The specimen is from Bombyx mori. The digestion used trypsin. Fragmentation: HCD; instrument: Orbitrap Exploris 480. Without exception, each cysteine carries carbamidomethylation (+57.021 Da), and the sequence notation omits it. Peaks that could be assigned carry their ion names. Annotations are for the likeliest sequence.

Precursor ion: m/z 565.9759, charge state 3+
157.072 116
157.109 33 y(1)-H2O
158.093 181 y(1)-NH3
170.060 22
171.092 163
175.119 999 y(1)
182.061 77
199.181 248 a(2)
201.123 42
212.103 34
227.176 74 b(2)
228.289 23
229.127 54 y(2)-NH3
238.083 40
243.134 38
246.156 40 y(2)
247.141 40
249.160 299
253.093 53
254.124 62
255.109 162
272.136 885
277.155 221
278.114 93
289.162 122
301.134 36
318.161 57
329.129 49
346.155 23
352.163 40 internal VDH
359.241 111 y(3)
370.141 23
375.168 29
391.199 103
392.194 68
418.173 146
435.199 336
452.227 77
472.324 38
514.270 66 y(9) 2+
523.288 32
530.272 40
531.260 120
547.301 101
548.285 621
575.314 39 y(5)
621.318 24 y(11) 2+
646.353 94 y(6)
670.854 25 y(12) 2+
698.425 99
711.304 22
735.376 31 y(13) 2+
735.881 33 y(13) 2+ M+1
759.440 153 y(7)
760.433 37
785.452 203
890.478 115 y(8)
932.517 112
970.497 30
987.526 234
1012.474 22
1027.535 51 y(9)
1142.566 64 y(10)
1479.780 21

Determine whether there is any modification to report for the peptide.
No, nothing to report.

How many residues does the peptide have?
Its length is 15 residues.

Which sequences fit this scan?
LLEVVDHMLATDIAR
Certainty: confident

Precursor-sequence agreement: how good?
The m/z should be 565.9748 in theory, so the error is +2.0 ppm.

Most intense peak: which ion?
The ion observed at m/z 175.119 is y(1). It represents the last residue (R), charge 1+.

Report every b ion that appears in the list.
b2.

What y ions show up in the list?
y1, y2, y3, y5, y6, y7, y8, y9, y10, y11, y12 and y13.